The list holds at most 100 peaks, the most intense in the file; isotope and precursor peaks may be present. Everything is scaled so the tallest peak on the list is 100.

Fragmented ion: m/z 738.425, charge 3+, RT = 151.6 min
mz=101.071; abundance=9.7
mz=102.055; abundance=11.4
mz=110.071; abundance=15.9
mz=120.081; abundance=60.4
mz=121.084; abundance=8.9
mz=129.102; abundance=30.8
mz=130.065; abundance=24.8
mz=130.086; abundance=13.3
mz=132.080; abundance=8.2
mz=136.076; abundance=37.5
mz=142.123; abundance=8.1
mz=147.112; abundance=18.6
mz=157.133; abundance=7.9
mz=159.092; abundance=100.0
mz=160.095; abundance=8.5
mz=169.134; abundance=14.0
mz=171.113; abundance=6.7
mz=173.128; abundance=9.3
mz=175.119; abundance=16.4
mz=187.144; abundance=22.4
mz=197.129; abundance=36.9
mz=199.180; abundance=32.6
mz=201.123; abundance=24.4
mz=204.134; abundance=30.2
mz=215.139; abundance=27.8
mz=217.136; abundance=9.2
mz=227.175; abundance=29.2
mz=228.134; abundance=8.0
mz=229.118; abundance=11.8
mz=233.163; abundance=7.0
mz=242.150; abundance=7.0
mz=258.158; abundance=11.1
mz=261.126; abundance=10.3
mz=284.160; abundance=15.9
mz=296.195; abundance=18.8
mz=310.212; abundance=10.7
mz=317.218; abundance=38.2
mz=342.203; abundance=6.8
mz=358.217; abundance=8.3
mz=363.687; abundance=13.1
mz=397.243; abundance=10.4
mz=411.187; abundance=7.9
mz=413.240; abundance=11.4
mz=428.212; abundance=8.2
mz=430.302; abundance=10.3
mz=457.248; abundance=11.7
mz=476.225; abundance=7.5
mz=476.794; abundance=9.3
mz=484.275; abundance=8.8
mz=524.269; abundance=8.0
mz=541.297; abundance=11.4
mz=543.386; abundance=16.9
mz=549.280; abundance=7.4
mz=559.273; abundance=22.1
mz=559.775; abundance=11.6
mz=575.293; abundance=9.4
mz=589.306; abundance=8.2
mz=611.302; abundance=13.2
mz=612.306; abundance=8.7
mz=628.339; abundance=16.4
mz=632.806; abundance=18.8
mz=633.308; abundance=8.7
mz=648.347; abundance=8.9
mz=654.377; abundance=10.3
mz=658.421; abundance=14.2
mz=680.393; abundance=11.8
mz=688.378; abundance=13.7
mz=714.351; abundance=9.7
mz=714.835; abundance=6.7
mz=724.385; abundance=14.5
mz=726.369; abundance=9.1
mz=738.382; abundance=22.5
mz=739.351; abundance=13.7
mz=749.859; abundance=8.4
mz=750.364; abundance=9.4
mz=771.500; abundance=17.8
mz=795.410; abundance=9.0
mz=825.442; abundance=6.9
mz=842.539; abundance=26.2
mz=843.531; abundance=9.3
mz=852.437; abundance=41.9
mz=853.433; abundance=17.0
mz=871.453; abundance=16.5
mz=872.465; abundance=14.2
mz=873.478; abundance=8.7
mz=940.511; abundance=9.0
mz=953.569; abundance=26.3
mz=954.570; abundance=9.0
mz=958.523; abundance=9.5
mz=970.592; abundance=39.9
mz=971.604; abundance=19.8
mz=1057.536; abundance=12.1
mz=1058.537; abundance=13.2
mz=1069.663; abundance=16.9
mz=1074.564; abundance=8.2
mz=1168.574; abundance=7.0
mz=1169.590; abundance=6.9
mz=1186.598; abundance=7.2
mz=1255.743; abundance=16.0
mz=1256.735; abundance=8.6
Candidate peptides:
1. LTVTSPVLM[Oxidation]WVQALDLILGK 99%
Modified residues: oxidation on M9 | Monoisotopic mass: 2212.2541 Da | Explained intensity: 44% | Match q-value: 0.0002
Ions assigned:
159.092 imm. W
970.592 y9
317.218 y3
197.129 b2-H2O
129.102 y1-H2O
204.134 y2
215.139 b2
953.569 y9-NH3
842.539 y8
187.144 a2
971.604 y9 isotope
296.195 b3-H2O
147.112 y1
771.500 y7
543.386 y5
1069.663 y10
1255.743 y11
284.160 internal-SPV
658.421 y6
130.086 y1-NH3
680.393 b7-H2O
457.248 internal-PVLM[Oxidation]
413.240 internal-ALDL
310.212 internal-PVL
397.243 b4-H2O
430.302 y4
101.071 imm. Q
958.523 b9
476.794 y9-H2O++
940.511 b9-H2O
954.570 y9-NH3 isotope
484.275 b5-H2O
160.095 imm. W isotope
428.212 internal-QALD
342.203 internal-LDL

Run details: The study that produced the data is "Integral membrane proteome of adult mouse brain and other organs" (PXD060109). Material from Mus musculus was analysed. Conditions of this sample: genotype: wild type; material: kidney; extract: integral membrane fraction (carbonate-extracted); time: adult. Protein digestion was performed with trypsin.